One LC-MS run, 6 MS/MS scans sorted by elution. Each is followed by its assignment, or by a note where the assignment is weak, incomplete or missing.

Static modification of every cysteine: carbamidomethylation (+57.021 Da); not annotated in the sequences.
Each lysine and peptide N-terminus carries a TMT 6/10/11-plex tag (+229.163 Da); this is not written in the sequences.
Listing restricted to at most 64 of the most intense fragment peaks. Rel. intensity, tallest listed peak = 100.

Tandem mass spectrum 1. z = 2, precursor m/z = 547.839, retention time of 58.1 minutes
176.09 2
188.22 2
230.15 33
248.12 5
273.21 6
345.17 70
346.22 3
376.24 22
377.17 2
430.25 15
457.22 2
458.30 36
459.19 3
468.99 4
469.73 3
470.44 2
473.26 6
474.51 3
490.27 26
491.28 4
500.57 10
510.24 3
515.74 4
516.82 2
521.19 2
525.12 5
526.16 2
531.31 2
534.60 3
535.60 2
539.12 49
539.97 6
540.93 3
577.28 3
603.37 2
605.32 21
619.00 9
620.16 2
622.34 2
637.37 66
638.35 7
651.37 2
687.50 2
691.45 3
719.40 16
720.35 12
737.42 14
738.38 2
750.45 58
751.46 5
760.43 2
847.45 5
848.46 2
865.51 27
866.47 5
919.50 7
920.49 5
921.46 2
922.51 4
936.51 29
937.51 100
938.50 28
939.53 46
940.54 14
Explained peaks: none made
Match: no peptide assigned

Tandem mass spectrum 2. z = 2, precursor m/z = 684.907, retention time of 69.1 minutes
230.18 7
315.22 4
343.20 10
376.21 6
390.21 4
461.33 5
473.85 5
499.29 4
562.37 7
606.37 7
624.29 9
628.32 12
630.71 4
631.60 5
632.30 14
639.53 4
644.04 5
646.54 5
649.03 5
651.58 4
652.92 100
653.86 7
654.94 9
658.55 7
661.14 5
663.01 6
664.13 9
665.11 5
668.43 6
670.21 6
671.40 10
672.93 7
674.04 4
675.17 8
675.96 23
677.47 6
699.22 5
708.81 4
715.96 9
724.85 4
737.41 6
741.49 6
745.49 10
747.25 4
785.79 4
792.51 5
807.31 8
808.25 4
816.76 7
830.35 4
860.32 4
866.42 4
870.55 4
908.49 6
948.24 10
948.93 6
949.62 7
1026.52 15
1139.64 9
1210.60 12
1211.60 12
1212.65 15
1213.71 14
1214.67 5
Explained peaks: none made
Match: none found

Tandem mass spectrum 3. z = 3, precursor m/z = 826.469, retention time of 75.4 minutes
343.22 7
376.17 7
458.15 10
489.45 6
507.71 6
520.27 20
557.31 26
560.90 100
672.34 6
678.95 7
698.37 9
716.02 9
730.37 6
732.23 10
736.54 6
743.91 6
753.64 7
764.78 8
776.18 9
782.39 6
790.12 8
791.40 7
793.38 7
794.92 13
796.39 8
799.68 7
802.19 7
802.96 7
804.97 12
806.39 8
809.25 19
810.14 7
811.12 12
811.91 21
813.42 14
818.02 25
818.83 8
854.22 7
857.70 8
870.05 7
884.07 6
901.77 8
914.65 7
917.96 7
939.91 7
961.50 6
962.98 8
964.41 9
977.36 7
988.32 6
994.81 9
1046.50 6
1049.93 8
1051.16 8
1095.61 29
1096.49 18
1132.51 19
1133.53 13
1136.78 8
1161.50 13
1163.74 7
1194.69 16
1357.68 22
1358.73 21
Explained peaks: none made
Match: no confident match

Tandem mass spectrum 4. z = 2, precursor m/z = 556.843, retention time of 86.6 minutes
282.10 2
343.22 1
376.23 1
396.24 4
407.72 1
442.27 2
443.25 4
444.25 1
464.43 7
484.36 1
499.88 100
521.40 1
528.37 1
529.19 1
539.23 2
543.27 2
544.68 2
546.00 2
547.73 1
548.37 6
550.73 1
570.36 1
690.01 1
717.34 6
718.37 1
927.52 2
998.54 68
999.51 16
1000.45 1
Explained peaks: none made
Match: unknown

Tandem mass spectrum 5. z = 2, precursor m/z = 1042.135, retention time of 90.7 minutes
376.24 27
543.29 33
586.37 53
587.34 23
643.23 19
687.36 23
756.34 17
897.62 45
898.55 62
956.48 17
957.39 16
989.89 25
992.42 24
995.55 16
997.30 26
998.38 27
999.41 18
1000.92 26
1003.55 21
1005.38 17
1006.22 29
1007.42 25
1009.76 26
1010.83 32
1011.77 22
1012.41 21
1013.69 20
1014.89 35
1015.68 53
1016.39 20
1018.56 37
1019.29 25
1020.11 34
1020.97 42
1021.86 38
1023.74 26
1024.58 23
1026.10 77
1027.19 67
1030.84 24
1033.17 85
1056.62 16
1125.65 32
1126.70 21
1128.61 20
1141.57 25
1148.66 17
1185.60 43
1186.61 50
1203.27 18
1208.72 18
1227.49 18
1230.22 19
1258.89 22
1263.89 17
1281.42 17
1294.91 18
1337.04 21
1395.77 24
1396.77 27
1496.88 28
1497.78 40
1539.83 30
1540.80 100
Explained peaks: none made
Match: unidentified

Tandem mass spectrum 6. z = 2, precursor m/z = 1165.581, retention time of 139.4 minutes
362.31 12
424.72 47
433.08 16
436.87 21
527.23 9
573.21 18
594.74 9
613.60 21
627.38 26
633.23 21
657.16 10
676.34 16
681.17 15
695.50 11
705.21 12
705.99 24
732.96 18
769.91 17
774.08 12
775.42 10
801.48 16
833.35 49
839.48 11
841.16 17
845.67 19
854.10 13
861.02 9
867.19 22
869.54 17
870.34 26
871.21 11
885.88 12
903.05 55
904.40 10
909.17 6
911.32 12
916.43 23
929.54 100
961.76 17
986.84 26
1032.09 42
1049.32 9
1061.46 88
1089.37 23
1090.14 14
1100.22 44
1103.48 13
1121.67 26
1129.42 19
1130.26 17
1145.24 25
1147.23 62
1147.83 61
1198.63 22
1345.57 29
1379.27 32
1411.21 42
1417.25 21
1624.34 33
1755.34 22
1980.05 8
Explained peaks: none made
Match: no peptide assigned

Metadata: The sample is from Homo sapiens. Proteomic profiling of formalin-fixed paraffin-embedded tumour specimens from 321 soft tissue sarcoma patients across 11 histological subtypes, to find molecular subgroups and prognostic signatures. Samples were multiplexed with TMT 11-plex alongside a pooled reference channel and fractionated, so each run holds a mix of patients. The sample: material: formalin-fixed paraffin-embedded tumour tissue; clinical group: soft tissue sarcoma; mixed: 10 sarcoma patient samples plus pooled reference; fraction: high-pH fraction 05. Protease: trypsin. Instrument used: Orbitrap Fusion Lumos. Fragmentation used: CID. The fragment scans are low resolution (about ±0.5 m/z).